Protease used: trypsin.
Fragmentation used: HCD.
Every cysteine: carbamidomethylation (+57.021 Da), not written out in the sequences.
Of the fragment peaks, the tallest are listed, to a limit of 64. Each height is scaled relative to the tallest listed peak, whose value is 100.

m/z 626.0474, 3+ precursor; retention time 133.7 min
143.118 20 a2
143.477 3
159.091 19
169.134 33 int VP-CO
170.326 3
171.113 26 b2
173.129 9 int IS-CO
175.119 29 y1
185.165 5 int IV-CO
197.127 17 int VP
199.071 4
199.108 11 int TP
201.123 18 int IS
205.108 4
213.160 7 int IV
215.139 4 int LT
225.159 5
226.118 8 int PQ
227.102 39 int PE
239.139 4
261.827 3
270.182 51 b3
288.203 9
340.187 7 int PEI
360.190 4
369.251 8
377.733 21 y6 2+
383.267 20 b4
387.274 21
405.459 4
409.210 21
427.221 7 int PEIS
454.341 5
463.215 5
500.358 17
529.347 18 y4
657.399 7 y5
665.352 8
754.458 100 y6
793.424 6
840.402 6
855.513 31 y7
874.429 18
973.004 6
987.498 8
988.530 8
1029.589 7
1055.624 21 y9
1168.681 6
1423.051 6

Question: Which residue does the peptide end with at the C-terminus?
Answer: That is arginine (R).

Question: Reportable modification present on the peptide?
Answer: Nope.

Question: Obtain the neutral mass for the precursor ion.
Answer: (m/z − 1.00728) × 3 = 1875.120 Da.

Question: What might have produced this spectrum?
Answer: GIVLVPEISLTPQLIQR (85%); GLVLVPEISLTPQLIQR (10%)